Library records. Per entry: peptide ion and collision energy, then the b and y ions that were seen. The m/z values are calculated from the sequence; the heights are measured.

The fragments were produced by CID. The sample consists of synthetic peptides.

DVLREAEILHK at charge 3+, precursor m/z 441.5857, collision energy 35
```
215.103[7] = b2
255.674[3] = y4^2
284.172[2] = y2
355.713[6] = y6^2
397.256[6] = y3
407.209[2] = b7^2
498.285[8] = y8^2
510.340[6] = y4
554.827[100] = y9^2
588.822[5] = b10^2
604.362[2] = y10^2
613.330[3] = b5
639.382[4] = y5
684.367[2] = b6
813.410[4] = b7
```

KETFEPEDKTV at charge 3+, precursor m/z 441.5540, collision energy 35
```
318.155[12] = b5^2
344.679[100] = y6^2
359.193[2] = b3
366.682[1] = b6^2
409.201[2] = y7^2
431.203[5] = b7^2
462.256[8] = y4
488.717[1] = b8^2
506.261[12] = b4
552.764[2] = b9^2
591.298[3] = y5
603.288[8] = b10^2
635.304[39] = b5
688.351[18] = y6
```

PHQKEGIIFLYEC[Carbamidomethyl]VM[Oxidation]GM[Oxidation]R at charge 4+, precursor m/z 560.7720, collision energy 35
```
175.119[1] = y1
235.119[2] = b2
263.609[7] = y4^2
264.145[4] = b7^3
313.143[10] = y5^2
322.154[3] = y2
379.176[37] = y3
388.557[1] = b10^3
393.159[26] = y6^2
395.714[2] = b7^2
442.912[6] = b11^3
452.256[5] = b8^2
457.680[8] = y7^2
485.926[37] = b12^3
526.211[100] = y4
539.212[36] = y8^2
572.292[9] = b14^3
582.332[54] = b10^2
595.754[1] = y9^2
621.304[47] = b15^3
625.280[30] = y5
626.637[10] = y15^3
663.864[59] = b11^2
669.288[5] = y10^2
689.323[7] = b17^3
715.009[1] = y17^3
725.830[4] = y11^2
728.385[64] = b12^2
785.310[19] = y6
790.421[1] = b7
808.401[68] = b13^2
810.883[2] = y13^2
857.935[20] = b14^2
875.404[2] = y14^2
903.505[1] = b8
914.353[3] = y7
```